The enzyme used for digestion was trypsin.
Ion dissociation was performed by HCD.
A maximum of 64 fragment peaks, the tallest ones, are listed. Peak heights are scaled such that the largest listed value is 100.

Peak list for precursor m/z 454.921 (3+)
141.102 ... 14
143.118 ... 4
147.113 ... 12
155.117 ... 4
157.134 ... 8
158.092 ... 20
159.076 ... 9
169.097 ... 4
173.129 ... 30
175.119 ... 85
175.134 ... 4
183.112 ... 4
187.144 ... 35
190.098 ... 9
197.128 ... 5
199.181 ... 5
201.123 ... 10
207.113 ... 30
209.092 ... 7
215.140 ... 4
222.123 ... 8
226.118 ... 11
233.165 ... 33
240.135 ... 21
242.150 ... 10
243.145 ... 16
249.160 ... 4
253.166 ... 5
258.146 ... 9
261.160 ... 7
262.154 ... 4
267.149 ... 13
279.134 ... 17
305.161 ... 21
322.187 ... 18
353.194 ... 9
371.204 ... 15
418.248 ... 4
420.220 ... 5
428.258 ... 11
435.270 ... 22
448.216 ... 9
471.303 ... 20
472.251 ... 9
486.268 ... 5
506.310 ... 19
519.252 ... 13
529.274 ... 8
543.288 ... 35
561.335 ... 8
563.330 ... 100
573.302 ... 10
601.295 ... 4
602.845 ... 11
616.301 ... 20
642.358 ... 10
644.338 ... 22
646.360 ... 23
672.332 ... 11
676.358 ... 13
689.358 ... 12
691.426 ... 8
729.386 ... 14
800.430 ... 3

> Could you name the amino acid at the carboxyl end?
It is arginine (R).

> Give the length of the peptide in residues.
12 residues.

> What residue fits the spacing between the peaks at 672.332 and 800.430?
gap=128.098; residue=lysine (K); residue mass=128.095

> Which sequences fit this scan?
#1 ASLRDEKGALFR (prob. 99%)

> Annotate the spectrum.
158.092 is y1-NH3, 159.076 is b2, 173.129 is int SL-CO, 175.119 is y1, 183.112 is int SL-H2O, 201.123 is int SL, 233.165 is int LF-CO, 240.135 is int EK-H2O, 242.150 is int GAL, 258.146 is int EK, 261.160 is int LF, 305.161 is y2-NH3, 322.187 is y2, 418.248 is y3-NH3, 420.220 is b8-H2O++, 428.258 is b4, 435.270 is y3, 472.251 is int SLRD, 506.310 is y4, 529.274 is int RDEK, 543.288 is b5, 563.330 is y5, 602.845 is y10++, 644.338 is a6, 646.360 is y11++, 672.332 is b6, 691.426 is y6, 800.430 is b7

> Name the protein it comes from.
Acyl-CoA thioesterase 6 (ACOT6, F7DUG2), residues 36 to 47 (not unique: other genes encoding it, 4).

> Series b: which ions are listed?
b2, b4, b5, b6 and b7.

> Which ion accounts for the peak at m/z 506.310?
The peak at m/z 506.310 comes from y4, that is, the last 4 residues (ALFR), charge 1+.